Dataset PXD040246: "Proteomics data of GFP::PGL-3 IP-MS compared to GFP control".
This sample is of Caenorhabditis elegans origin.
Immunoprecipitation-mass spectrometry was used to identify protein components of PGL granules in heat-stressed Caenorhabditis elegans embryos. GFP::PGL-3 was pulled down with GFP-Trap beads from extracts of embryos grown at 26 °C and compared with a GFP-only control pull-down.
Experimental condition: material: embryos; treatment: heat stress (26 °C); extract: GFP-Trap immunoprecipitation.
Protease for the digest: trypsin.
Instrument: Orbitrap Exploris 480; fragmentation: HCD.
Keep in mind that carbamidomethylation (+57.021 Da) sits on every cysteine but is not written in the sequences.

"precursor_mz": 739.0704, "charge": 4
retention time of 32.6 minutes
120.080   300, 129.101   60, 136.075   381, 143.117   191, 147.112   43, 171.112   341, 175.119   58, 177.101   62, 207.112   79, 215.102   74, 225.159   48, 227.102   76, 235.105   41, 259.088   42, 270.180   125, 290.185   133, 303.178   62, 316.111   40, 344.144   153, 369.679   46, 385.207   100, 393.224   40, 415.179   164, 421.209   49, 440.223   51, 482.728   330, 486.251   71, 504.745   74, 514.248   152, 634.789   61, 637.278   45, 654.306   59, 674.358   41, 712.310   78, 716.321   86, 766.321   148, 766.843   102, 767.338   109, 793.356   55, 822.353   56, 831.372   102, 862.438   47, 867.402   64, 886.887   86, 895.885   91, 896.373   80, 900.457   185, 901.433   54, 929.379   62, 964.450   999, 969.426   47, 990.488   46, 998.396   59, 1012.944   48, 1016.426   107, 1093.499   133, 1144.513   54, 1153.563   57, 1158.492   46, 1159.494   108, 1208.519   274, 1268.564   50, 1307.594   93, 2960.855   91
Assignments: 147.112 y(1) +K; 990.488 y(8); 1153.563 y(9) +Y; 1268.564 y(10) +D; 634.789 y(10)^2; 716.321 y(11)^2 +Y; 766.843 y(12)^2 +T; 831.372 y(13)^2 +E; 895.885 y(14)^2 +E; 969.426 y(15)^2 +F; 1012.944 y(16)^2 +S; 421.209 b(3) +KYE; 637.278 b(5) +SE; 766.321 b(6) +E; 929.379 b(7) +Y; 1016.426 b(8) +S; 129.101 y(1)-H2O; 822.353 y(13)-H2O^2; 886.887 y(14)-H2O^2; 998.396 b(8)-H2O; 120.080 Imm-F; 136.075 Imm-Y; 767.338 y(12)^2 13C
First choice: KYESEEYSFEETYDYEQENTNKK
Estimated probability: 99%
Chemical formula: C129H181N29O51; Calculated monoisotopic mass: 2952.2461 Da; Mass error: +2.2 ppm; Share of listed intensity explained: 30%; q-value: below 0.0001; Taxon: Caenorhabditis elegans; Measured neutral mass: 2952.252 Da